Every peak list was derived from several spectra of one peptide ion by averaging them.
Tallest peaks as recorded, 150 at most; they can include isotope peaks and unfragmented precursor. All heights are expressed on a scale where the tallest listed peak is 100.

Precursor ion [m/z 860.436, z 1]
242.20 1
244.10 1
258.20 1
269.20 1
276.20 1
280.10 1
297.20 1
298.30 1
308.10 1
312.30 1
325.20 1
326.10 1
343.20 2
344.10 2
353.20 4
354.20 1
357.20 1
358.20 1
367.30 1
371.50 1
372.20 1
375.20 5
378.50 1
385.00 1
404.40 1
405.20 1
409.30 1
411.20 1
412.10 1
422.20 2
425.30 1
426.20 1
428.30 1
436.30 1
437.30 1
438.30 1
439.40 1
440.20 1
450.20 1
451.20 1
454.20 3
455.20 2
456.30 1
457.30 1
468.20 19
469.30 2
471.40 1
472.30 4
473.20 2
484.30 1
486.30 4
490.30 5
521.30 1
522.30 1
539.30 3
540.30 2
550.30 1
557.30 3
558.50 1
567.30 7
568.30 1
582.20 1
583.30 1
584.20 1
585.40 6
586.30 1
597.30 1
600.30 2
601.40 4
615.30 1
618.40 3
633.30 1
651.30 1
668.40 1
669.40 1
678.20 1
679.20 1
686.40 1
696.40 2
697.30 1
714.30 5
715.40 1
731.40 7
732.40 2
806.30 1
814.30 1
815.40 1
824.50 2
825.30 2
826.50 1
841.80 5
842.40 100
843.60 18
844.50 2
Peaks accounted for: 490.30: y4, 618.40: y5 +Q, 731.40: y6 +I, 468.20: b4-18, 567.30: b5-18, 696.40: b6-18, 842.40: precursor-18, 469.30: b4-18 isotope, 568.30: b5-18 isotope, 697.30: b6-18 isotope, 732.40: y6 isotope
Candidate: EIQDVEK
Probability: 0.99
From protein: Pole-localizer protein TmaR (tmaR, P0A8M6); Species: Escherichia coli

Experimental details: Sample species: Escherichia coli. Note that fragmentation was by CID. Low-resolution MS/MS; allow 0.5 m/z on fragment masses.